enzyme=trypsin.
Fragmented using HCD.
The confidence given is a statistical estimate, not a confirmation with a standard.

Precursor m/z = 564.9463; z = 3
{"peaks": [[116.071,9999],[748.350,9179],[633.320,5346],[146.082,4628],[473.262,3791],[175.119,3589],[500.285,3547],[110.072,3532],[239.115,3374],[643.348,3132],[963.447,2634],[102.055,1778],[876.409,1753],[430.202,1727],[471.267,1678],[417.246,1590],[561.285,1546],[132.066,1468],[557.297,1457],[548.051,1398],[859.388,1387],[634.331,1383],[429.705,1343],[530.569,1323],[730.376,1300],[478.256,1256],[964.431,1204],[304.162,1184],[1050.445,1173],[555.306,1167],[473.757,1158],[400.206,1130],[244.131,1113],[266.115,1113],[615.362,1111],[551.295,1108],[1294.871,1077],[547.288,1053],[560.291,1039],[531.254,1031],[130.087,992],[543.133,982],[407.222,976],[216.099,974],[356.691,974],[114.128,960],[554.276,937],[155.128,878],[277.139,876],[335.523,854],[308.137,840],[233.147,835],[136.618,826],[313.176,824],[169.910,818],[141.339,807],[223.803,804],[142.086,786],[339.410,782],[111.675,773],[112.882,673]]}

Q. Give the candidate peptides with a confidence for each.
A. RKADATSSQDSELER (firm, 99%)

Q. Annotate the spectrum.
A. 102.055 = imm E, 175.119 = y1, 304.162 = y2, 313.176 = b6-H2O 2+, 356.691 = b7-H2O 2+, 400.206 = b8-H2O 2+, 417.246 = y3, 429.705 = y7-H2O 2+, 471.267 = b4, 615.362 = a6, 633.320 = y5, 643.348 = b6, 730.376 = b7, 748.350 = y6, 859.388 = y7-NH3, 876.409 = y7, 963.447 = y8

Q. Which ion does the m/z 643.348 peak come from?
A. Identity of m/z 643.348: b6 - the first 6 residues (RKADAT), charge 1+.

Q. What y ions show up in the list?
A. y1, y2, y3, y5, y6, y7 and y8.